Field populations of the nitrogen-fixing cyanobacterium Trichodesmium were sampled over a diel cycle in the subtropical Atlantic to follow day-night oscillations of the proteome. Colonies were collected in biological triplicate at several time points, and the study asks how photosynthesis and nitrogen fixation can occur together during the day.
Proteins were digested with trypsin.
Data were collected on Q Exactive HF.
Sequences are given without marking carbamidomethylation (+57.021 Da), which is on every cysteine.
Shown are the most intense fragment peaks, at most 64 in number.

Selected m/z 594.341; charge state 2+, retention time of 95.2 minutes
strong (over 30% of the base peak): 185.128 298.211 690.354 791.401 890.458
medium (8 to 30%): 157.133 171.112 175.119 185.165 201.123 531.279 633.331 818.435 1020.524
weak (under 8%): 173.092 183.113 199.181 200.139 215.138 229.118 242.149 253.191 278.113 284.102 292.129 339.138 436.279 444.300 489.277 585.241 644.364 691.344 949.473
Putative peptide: IALVTGGSSGIGR (99%)
Modified residues: none
Calculated monoisotopic mass: 1186.6670 Da
Matched intensity: 61%
Bond coverage: 7 of 12
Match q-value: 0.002
Residues the ladder does not order: I1-A2, G7-S8, S9-G12
Fragment matches: {"791.401": "y9", "185.128": "b2", "690.354": "y8", "298.211": "b3", "157.133": "a2", "171.112": "int. GI", "175.119": "y1", "201.123": "int. VT", "633.331": "y7", "489.277": "y5", "183.113": "int. VT-H2O"}